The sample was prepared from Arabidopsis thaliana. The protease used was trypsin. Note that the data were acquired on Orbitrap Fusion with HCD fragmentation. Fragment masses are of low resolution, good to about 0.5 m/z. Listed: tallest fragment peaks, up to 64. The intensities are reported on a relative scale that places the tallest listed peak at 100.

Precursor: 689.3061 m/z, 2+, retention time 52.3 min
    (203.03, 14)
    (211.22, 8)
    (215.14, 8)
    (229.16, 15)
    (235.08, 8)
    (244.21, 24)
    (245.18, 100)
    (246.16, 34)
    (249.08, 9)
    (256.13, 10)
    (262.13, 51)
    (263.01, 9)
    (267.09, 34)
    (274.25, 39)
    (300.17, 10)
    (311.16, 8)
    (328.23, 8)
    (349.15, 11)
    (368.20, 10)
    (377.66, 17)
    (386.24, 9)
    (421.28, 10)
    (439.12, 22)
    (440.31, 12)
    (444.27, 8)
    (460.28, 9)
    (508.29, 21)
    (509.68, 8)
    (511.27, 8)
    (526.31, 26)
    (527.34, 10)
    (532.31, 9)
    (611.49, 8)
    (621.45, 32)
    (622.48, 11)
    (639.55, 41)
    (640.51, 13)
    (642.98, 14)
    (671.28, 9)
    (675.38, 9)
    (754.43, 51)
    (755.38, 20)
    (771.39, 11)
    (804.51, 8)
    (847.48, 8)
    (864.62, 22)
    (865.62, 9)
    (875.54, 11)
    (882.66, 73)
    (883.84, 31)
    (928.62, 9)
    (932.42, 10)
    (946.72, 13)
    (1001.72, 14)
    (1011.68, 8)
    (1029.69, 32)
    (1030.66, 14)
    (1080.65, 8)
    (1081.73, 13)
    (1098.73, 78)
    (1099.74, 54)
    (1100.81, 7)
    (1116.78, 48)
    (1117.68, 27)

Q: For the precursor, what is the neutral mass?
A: Taking the proton mass 1.00728 off the m/z and then multiplying by 2 gives 1376.598 Da.

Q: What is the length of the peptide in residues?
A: 12 amino acid residues.

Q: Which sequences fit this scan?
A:
  HETASIDQFSWG (almost certain)

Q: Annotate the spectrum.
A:
262.13 y2
349.15 y3
267.09 b2
368.20 b3
439.12 b4
526.31 b5
639.55 b6
754.43 b7
882.66 b8
1029.69 b9
1116.78 b10
244.21 y2-H2O
249.08 b2-H2O
421.28 b4-H2O
508.29 b5-H2O
621.45 b6-H2O
1011.68 b9-H2O
527.34 b5 isotope
622.48 b6-H2O isotope
640.51 b6 isotope
755.38 b7 isotope
883.84 b8 isotope
1030.66 b9 isotope
1117.68 b10 isotope

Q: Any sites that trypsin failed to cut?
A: There are none.